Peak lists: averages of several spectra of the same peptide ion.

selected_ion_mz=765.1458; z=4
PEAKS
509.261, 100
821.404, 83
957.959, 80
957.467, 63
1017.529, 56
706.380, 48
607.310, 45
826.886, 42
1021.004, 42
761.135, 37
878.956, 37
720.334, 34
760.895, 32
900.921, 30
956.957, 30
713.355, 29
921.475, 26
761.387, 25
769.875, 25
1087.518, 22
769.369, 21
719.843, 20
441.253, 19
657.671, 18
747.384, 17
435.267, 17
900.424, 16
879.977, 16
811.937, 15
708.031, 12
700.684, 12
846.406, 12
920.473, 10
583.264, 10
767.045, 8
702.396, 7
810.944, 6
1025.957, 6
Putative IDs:
- VGQRPC(+57.02)FLEVDHVDFLKPVDVGDFLR 99%
PTMs: carbamidomethylation on C6; Formula: C139H213N37O39S; Intensity explained: 82%; Order not fixed by the main ion series: V1-R4, P5-L8, V10-D11, G22-D23, F24-R26
Identified fragments:
ion	m/z
y3	435.27
b4	441.25
y9^2	509.26
internal PVDVGD	583.26
y5	607.31
y17^3	657.67
y18^3	700.68
y6	706.38
b18^3	713.36
b12^2	719.84
y13^2	760.90
y13^2 iso1	761.39
b13^2	769.37
b13^2 iso1	769.88
y7	821.40
b14^2	826.89
y15^2	878.96
b15^2	900.42
b15^2 iso1	900.92
y8	920.47
b16^2	956.96
b16^2 iso1	957.47
b16^2 iso2	957.96
y9	1017.53
b17^2	1021.00
b9	1087.52

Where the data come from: Sample organism: Zea mays. Acquired with CID fragmentation.